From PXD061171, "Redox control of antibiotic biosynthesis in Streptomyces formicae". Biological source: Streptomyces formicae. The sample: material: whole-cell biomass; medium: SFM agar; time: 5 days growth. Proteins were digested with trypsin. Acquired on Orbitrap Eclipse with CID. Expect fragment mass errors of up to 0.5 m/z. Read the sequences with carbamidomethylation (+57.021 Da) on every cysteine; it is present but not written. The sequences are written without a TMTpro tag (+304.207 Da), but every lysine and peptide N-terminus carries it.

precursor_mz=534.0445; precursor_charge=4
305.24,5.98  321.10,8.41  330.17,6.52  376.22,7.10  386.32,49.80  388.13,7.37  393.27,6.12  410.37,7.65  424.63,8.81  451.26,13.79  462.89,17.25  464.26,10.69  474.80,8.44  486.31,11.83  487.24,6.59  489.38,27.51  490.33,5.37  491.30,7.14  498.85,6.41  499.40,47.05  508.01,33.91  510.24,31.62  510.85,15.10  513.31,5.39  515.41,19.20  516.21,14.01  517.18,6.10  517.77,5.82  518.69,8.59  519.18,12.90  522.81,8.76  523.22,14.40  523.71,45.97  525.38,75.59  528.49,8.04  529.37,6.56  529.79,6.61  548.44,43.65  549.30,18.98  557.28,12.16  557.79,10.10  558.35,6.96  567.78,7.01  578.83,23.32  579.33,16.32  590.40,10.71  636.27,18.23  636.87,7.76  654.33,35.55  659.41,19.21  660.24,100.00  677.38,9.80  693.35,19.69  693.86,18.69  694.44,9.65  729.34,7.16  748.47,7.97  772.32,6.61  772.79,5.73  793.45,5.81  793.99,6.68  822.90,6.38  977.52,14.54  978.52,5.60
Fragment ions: y1 451.26 | y2 548.44 | y4^2+ 410.37 | y5^2+ 474.80 | y6^2+ 510.24 | y7^2+ 578.83 | y7^3+ 386.32 | y8^2+ 636.27 | y9^2+ 693.35 | y9^3+ 462.89 | y11^2+ 772.32 | y11^3+ 515.41 | y12^2+ 822.90 | b1 376.22 | b3 590.40 | b4 677.38 | b5 748.47 | b7 977.52 | b8^2+ 557.79 | b12^2+ 793.45 | b4-H2O 659.41 | b2 or b7^2+ 489.38 | y2 M+1 549.30 | b7 M+1 978.52
Best candidate: ALTSANDHAERDPK, probability 0.99
Mods: only the fixed ones
Chemical formula: C78[13C]14H151N23[15N]4O30
Calculated monoisotopic mass: 2132.1471 Da
Cleavages seen: 12 of 13
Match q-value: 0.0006
Taxon: Streptomyces formicae
Specificity: one end was not made by the enzyme
Residues whose order the peaks leave open: R11-D12